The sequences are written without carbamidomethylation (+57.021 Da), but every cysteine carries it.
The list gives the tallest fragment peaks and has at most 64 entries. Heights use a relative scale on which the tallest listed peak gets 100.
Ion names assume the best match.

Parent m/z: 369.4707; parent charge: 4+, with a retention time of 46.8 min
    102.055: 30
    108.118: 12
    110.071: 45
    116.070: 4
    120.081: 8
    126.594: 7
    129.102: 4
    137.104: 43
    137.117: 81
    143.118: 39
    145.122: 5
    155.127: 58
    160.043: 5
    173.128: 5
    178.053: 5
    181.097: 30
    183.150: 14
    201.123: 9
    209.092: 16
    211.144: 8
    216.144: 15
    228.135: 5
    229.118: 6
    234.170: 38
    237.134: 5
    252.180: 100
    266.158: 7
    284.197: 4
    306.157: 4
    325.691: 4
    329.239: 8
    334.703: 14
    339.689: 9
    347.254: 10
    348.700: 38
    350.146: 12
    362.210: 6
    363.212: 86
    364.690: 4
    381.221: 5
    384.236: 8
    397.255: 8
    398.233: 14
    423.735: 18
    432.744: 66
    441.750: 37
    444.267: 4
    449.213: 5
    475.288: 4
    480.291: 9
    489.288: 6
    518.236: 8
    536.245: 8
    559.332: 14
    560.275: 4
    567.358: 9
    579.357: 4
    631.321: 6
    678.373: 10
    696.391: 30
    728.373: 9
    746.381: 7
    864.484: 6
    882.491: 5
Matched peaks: 155.127 is y1 +K[Label:13C(6)15N(2)]; 252.180 is y2 +P; 126.594 is y2^2; 381.221 is y3 +E; 480.291 is y4 +V; 234.170 is b2 +K[Label:13C(6)15N(2)]P; 347.254 is b3 +L; 559.332 is b5 +PD; 696.391 is b6 +H; 348.700 is b6^2; 398.233 is b7^2 +V; 882.491 is b8 +S; 441.750 is b8^2; 137.117 is y1-H2O; 363.212 is y3-H2O; 329.239 is b3-H2O; 864.484 is b8-H2O; 432.744 is b8-H2O^2; 489.288 is b9-H2O^2; 173.128 is internal-SI-CO; 183.150 is internal-PL-CO; 201.123 is internal-SI; 211.144 is internal-PL; 229.118 is internal-VE; 237.134 is internal-HV; 350.146 is internal-PDH; 449.213 is internal-PDHV; 536.245 is internal-PDHVS; 102.055 is imm E; 110.071 is imm H
Candidate peptides:
1) K[Label:13C(6)15N(2)]PLPDHVSIVEPK[Label:13C(6)15N(2)], probability 0.99
Mods: a heavy SILAC label on K1 and a heavy SILAC label on K13
Elemental formula: C55[13C]12H111N13[15N]4O19
Monoisotopic mass: 1473.8526 Da
Precursor error: +0.7 ppm
Intensity explained: 69%
Backbone bonds with an ion: 10 of 12
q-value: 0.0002
Measured neutral mass: 1473.854 Da
Order not fixed by the main ion series: K1-P2, P4-D5

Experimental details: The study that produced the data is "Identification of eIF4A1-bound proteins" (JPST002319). Sample from Homo sapiens. Protease used: trypsin. Acquired on Q Exactive.